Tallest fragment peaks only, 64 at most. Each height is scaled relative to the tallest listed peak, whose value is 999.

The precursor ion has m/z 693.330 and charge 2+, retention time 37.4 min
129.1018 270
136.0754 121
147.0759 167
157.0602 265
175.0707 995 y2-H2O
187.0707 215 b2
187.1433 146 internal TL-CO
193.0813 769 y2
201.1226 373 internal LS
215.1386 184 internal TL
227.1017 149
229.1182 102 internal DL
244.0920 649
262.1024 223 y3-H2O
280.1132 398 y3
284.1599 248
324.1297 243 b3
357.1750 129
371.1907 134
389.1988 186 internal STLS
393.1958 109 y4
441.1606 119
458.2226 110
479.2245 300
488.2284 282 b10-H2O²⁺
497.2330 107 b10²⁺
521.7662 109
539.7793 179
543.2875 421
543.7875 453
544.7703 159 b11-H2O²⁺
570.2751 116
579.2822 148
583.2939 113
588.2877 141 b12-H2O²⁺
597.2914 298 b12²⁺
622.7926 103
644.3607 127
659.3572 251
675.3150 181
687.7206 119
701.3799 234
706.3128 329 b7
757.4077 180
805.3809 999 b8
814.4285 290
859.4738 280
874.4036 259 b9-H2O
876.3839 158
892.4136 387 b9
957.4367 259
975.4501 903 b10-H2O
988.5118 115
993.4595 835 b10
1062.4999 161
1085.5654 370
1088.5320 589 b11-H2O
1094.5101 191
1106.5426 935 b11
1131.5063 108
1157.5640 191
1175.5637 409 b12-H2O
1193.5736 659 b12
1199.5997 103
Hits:
1. GEHPGDLVSTLSSS (99%)
Modifications: none
Elemental formula: C57H92N16O24
Calculated mass: 1384.6470 Da
Measured neutral mass: 1384.645 Da
Peptide ends: one end was not made by the enzyme
Residues whose order the peaks leave open: G1-E2, P4-L7

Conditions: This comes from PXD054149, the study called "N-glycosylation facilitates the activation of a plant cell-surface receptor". Derived from Arabidopsis thaliana. The study investigates how N-glycosylation of the plant receptor kinase MIK2 promotes recognition of SCOOP peptides and co-receptor BAK1 binding. MIK2-HA was immunopurified from transgenic Arabidopsis seedlings and its N-glycosylation sites were mapped by LC-MS/MS; a single run is provided. Sample details: material: seedlings, MIK2-HA gel band; genotype: 35S::MIK2-HA overexpression; time: 2 weeks; medium: 1/2 MS plates; extract: anti-HA immunoprecipitation, in-gel trypsin digest. Proteolysis was carried out with trypsin. Setup: Orbitrap Fusion Lumos, HCD.